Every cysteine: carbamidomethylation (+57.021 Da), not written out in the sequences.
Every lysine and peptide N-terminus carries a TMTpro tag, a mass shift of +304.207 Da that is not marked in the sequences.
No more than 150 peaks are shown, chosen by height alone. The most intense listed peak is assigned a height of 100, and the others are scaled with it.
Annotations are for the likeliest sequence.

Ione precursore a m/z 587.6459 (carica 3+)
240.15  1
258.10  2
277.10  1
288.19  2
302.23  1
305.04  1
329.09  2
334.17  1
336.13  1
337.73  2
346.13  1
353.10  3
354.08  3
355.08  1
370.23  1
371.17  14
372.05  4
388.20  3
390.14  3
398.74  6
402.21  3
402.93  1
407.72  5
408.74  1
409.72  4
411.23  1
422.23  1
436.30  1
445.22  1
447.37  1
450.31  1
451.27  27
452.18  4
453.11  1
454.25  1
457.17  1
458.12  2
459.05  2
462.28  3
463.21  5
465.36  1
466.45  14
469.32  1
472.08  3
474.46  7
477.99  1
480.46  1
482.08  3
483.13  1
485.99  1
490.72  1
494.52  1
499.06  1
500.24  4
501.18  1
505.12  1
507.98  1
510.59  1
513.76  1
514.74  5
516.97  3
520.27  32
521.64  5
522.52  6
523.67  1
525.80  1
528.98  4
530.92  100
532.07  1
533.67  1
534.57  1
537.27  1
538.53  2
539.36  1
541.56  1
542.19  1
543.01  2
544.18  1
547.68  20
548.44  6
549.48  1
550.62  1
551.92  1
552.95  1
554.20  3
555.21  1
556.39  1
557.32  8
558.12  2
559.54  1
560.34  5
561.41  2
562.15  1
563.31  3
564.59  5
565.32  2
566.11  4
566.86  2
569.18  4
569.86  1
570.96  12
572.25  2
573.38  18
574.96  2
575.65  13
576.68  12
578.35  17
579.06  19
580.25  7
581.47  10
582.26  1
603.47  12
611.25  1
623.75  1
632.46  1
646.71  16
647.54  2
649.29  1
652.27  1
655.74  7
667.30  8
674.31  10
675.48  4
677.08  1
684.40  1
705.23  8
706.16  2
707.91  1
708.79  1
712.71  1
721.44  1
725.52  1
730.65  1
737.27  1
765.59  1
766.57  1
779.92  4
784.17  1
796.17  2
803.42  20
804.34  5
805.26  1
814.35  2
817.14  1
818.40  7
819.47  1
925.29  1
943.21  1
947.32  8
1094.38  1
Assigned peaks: 451.27 [y1], 667.30 [y3], 407.72 [y4(2+)], 472.08 [y5(2+)], 705.23 [b4], 818.40 [b5], 409.72 [b5(2+)], 947.32 [b6], 547.68 [b7(2+)], 655.74 [b9(2+)], 646.71 [b9-18(2+)], 520.27 [y6-17(2+) or y6-18(2+)], 452.18 [y1 iso1], 706.16 [b4 iso1], 819.47 [b5 iso1]
ID: N(+0.98)GVEIEM(+15.99)SEK, 0.85
Theoretical neutral mass: 1759.9159 Da
Share of listed intensity explained: 23%
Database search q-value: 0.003
Measured neutral mass: 1759.916 Da
Residues whose order the peaks leave open: N1-E4, S8-E9

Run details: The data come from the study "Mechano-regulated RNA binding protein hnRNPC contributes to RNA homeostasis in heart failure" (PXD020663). The sample was obtained from Homo sapiens. Digestion: trypsin. Measured on Orbitrap Fusion Lumos (CID). Expect fragment mass errors of up to 0.5 m/z.